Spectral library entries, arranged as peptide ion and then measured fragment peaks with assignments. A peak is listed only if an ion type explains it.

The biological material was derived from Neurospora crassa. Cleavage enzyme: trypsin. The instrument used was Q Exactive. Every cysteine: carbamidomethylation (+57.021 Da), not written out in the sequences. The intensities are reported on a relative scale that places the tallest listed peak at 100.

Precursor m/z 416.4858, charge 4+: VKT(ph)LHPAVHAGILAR
110.072|100.0% imm. H
112.088|6.0% imm. R-NH3
141.103|5.6% PA-CO internal
157.110|3.2% y(1)-H2O
158.093|4.6% y(1)-NH3
169.098|11.1% PA internal
175.119|28.6% y(1)
209.104|3.5% HA internal
209.140|2.5% VH-CO internal
228.171|3.3% b(2)
229.130|3.9% y(2)-NH3
235.119|3.3% HP internal
237.134|2.8% VH internal
246.156|6.8% y(2)
251.151|5.5% LH internal
268.166|3.0% PAV internal
342.215|2.9% y(3)-NH3
359.241|13.5% y(3)
365.225|2.6% b(7)-H3PO4++
369.225|12.1% y(7)++
405.225|4.0% HPAV internal
472.327|4.0% y(4)
502.805|8.2% y(10)++
529.347|24.1% y(5)
600.384|19.6% y(6)
737.443|8.8% y(7)
836.510|2.5% y(8)
1004.598|8.4% y(10)
Certainty: firm

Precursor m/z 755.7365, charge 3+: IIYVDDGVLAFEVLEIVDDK
102.056|11.5% imm. E
120.081|100.0% imm. F
129.103|29.5% y(1)-H2O
130.087|9.6% y(1)-NH3
136.076|30.2% imm. Y
147.113|26.0% y(1)
185.130|3.9% LA internal
185.165|12.7% VL-CO internal
191.119|10.9% AF-CO internal
199.181|54.2% a(2)
201.125|10.4% EV-CO internal
213.161|10.5% VL internal
215.104|5.8% VD internal
215.139|10.1% LE-CO internal
219.114|11.4% AF internal
227.176|34.4% b(2)
229.120|7.4% EV internal
243.134|28.2% LE internal
244.131|7.0% y(2)-H2O
249.125|10.3% FE-CO internal
262.140|39.7% y(2)
270.182|6.8% GVL internal
272.124|11.9% DGV internal
277.119|21.1% FE internal
277.153|4.7% IY internal
288.083|6.8% DDG internal
342.205|15.6% EVL internal
356.219|7.9% LEI internal
359.158|7.6% y(3)-H2O
376.186|6.9% FEV internal
377.167|31.9% y(3)
385.210|4.1% DGVL internal
387.150|11.8% VDDG internal
390.241|9.9% b(3)
476.235|29.4% y(4)
589.321|19.3% y(5)
700.354|8.3% y(6)-H2O
718.358|24.5% y(6)
719.372|8.3% b(6)
776.388|8.8% b(7)
831.448|26.3% y(7)
875.455|15.0% b(8)
930.512|15.6% y(8)
1059.564|11.7% b(10)
1206.634|6.7% b(11)
Certainty: firm